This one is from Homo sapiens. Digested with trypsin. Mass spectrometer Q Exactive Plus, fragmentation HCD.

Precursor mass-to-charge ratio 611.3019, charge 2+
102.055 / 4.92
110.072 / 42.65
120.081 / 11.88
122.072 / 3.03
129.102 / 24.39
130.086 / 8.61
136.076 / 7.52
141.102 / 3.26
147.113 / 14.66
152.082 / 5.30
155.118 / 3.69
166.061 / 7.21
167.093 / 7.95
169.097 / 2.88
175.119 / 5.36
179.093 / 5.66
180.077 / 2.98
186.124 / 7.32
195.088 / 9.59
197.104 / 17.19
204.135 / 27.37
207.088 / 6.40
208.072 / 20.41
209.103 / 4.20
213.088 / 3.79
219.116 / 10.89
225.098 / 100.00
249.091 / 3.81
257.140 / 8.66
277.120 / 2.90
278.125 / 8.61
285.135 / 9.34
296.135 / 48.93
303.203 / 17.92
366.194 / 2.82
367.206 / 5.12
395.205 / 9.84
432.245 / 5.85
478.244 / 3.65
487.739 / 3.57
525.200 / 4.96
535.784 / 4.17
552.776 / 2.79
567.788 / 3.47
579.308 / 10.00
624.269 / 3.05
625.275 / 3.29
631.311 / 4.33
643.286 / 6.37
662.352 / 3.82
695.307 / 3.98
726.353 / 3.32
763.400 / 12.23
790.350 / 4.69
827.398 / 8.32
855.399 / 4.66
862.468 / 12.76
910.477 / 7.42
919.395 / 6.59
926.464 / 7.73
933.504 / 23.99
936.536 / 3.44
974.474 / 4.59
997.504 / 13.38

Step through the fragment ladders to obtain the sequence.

With a charge of 2+, the precursor at m/z 611.3019 amounts to 1220.589 Da as a neutral molecule.

y series | from C-terminus | start H2O + H+ (19.018):
y1 147.113: +128.095 = K
y2 204.135: +57.022 = G
y3 303.203: +99.068 = V
y4 432.245: +129.042 = E
y5 579.308: +147.063 = F
y6 726.353: +147.045 = M(+15.99)
y7 827.398: +101.045 = T
y8 926.464: +99.066 = V
y9 997.504: +71.040 = A
Final y -> MH+: 224.09 = maybe H + S; order not shown

b ions: N-terminus first, starting mass one proton (1.007):
b2 225.098: +224.091 = maybe H + S; order not shown
b3 296.135: +71.037 = A
b4 395.205: +99.070 = V
b6 643.286: +248.081 = maybe M(+15.99) + T; order not shown
b7 790.350: +147.064 = F
b8 919.395: +129.045 = E
Going from the last b ion to the whole peptide (MH+ minus water): 284.19 = maybe K + R; order not shown

Sequence with mass gaps: <224.091>AVTM[+15.9949]FEVGK.

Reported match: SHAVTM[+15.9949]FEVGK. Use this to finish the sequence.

SH accounts for the 224.091 gap (calc. 224.091).
Calculated mass 1220.586 Da; observed 1220.589 Da.

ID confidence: almost certain, 99%
Peak labels:
m/z 102.055: imm E
m/z 110.072: imm H
m/z 120.081: imm F
m/z 129.102: y1-H2O
m/z 130.086: y1-NH3
m/z 147.113: y1
m/z 186.124: y2-H2O
m/z 197.104: a2
m/z 204.135: y2
m/z 207.088: b2-H2O
m/z 209.103: internal-HA
m/z 225.098: b2
m/z 249.091: internal-TM[+15.9949]
m/z 277.120: internal-FE
m/z 278.125: b3-H2O
m/z 296.135: b3
m/z 303.203: y3
m/z 395.205: b4
m/z 432.245: y4
m/z 478.244: b5-H2O
m/z 525.200: internal-TM[+15.9949]FE
m/z 535.784: y10-CH4SO^2+
m/z 567.788: y10^2+
m/z 579.308: y5
m/z 625.275: b6-H2O
m/z 643.286: b6
m/z 662.352: y6-CH4SO
m/z 726.353: y6
m/z 763.400: y7-CH4SO
m/z 790.350: b7
m/z 827.398: y7
m/z 855.399: b8-CH4SO
m/z 862.468: y8-CH4SO
m/z 919.395: b8
m/z 926.464: y8
m/z 933.504: y9-CH4SO
m/z 997.504: y9